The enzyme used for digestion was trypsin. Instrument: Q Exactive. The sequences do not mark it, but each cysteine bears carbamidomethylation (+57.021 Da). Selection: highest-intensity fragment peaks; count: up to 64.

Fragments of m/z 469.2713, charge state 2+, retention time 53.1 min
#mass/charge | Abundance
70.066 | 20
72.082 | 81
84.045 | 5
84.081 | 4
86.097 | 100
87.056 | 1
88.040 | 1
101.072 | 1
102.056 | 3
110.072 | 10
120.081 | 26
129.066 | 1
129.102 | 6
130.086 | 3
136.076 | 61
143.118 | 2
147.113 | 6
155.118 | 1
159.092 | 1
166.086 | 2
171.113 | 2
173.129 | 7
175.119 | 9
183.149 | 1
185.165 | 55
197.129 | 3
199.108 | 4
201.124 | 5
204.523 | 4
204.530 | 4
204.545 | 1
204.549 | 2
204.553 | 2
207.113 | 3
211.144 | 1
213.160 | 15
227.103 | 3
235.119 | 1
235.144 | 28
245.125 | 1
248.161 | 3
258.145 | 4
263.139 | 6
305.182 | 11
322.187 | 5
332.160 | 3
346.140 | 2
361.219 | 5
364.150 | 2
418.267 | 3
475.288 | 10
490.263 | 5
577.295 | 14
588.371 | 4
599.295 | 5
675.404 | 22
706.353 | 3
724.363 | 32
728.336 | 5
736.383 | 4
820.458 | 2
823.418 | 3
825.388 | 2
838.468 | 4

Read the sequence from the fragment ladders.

In neutral form, the 2+ precursor at m/z 469.2713 has a mass of 936.528 Da.

y series | from C-terminus | start H2O + H+ (19.018):
y1 147.113: +128.095 = K
y2 248.161: +101.048 = T
y3 305.182: +57.021 = G
y4 418.267: +113.085 = L/I
y5 475.288: +57.021 = G
y6 588.371: +113.083 = L/I
y7 675.404: +87.033 = S
y8 838.468: +163.064 = Y
Difference between MH+ and the last y ion: 99.07 = V

VYSLGIGTK, calculated mass 936.528 Da, is the peptide that was matched. The mass differences alone cannot distinguish L from I.

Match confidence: very strong, 99%
What each peak is: 72.082 immonium V | 84.081 immonium K-NH3 | 86.097 immonium L/I | 129.102 y1-H2O | 130.086 y1-NH3 | 136.076 immonium Y | 143.118 int. LG-CO | 147.113 y1 | 171.113 int. LG | 201.124 y4-NH3++ | 235.144 a2 | 248.161 y2 | 258.145 int. SLG | 263.139 b2 | 305.182 y3 | 332.160 b3-H2O | 418.267 y4 | 475.288 y5 | 588.371 y6 | 675.404 y7 | 820.458 y8-H2O | 838.468 y8